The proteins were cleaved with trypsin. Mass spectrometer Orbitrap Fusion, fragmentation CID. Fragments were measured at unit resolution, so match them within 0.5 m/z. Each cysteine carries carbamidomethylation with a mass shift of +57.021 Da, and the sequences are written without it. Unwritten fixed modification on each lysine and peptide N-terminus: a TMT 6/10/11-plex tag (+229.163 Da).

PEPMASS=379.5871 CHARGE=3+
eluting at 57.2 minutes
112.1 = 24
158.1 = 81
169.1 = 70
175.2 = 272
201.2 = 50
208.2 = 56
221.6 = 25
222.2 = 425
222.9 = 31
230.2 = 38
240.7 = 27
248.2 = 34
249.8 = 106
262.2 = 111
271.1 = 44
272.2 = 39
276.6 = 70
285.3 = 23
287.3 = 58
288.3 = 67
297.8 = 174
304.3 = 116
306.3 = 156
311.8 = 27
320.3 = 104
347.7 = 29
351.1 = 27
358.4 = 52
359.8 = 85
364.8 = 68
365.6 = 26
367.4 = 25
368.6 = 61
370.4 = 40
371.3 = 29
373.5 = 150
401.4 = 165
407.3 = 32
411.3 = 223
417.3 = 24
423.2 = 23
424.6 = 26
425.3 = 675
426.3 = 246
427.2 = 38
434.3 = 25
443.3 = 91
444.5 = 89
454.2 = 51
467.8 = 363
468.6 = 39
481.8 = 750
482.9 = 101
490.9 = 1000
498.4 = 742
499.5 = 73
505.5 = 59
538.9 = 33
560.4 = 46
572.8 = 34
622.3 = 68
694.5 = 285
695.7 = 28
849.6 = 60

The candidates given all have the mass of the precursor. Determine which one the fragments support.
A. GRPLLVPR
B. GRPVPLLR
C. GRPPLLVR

GRPVPLLR, choice B. Matches among the b and y ions: 11 for A, 18 for B and 9 for C.

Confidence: almost certain, 99%
Assigned peaks: 175.2 y1 | 288.3 y2 | 401.4 y3 | 498.4 y4 | 249.8 y4^2 | 694.5 y6 | 347.7 y6^2 | 287.3 b1 | 443.3 b2 | 222.2 b2^2 | 320.3 b4^2 | 849.6 b6 | 481.8 b7^2 | 158.1 y1-17 | 359.8 b5-18^2 | 425.3 b6^2 or b2-18 | 499.5 y4 isotope